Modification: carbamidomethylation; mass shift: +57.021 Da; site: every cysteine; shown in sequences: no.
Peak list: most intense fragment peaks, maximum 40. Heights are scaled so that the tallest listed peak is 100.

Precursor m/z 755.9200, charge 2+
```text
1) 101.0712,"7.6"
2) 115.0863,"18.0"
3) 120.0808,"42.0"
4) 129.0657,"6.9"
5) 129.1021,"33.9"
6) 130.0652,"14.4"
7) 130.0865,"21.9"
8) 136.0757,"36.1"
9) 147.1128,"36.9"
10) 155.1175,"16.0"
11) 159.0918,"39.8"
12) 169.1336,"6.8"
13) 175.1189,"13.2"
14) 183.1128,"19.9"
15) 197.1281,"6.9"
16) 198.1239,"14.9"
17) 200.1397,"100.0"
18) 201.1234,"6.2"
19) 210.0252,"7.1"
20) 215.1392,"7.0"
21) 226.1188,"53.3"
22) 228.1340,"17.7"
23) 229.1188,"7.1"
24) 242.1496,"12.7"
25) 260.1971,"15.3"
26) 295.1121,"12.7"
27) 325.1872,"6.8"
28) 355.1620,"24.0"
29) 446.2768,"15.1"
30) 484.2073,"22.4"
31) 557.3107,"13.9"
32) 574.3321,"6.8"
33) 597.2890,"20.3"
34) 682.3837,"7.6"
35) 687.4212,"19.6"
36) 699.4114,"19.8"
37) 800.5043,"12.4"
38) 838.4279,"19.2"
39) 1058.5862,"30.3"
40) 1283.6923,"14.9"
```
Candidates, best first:
1. NLPQEELLQWIK 0.99
PTMs: none
Molecular formula: C70H111N17O20
Explained intensity: 67%
Bonds covered: 9 of 11
Source protein: Probable C-mannosyltransferase DPY19L2 (DPY19L2, Q6NUT2)
Taxon: Homo sapiens
Precursor neutral mass: 1509.825 Da
Order not shown by the fragments: N1-L2
Peaks accounted for:
147.1128 → y1 +K
260.1971 → y2 +I
446.2768 → y3 +W
574.3321 → y4 +Q
687.4212 → y5 +L
800.5043 → y6 +L
1058.5862 → y8 +EE
1283.6923 → y10 +PQ
228.1340 → b2 +NL
325.1872 → b3 +P
129.1021 → y1-H2O
130.0865 → y1-NH3
557.3107 → y4-NH3
200.1397 → a2
198.1239 → internal PQ-CO
226.1188 → internal PQ
242.1496 → internal LQ
355.1620 → internal PQE
484.2073 → internal PQEE
597.2890 → internal PQEEL
101.0712 → Q immonium
159.0918 → W immonium

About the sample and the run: Sample organism: Homo sapiens. Ion dissociation was performed by HCD.